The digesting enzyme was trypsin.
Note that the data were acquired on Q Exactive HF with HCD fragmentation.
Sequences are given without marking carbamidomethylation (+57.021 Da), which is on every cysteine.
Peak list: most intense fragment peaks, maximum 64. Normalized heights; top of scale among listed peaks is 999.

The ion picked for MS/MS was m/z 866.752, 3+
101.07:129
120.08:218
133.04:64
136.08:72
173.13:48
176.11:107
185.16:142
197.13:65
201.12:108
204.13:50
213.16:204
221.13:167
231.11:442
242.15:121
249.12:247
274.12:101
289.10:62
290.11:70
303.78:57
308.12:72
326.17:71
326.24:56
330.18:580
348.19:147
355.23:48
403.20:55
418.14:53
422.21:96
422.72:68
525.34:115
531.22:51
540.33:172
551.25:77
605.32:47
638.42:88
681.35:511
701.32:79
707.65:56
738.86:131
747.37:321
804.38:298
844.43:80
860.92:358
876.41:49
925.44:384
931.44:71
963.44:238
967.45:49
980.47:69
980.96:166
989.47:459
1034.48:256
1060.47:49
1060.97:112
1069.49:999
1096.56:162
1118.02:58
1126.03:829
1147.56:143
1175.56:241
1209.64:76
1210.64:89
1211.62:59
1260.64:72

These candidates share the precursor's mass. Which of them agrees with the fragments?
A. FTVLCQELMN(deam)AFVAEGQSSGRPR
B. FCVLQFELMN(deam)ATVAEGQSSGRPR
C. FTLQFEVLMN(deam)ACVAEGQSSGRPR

Which one? A, FTVLCQELMN(deam)AFVAEGQSSGRPR. The b and y ions that match come to 14 for A, 4 for B and 5 for C.

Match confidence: near certain, 98%
Marked peaks: 330.18 y6 2+, 844.43 y8, 422.72 y8 2+, 681.35 y13 2+, 738.86 y14 2+, 804.38 y15 2+, 860.92 y16 2+, 925.44 y17 2+, 989.47 y18 2+, 1069.49 y19 2+, 1126.03 y20 2+, 1175.56 y21 2+, 249.12 b2, 348.19 b3, 980.47 y18-H2O 2+, 980.96 y18-NH3 2+, 1060.47 y19-H2O 2+, 1060.97 y19-NH3 2+, 231.11 b2-H2O, 221.13 a2, 173.13 TV-CO internal, 185.16 VL-CO internal, 201.12 TV internal, 213.16 VL internal, 274.12 LC internal, 289.10 CQ internal, 418.14 CQE internal, 531.22 LCQE internal, 101.07 Imm-Q, 120.08 Imm-F, 133.04 Imm-C(cam)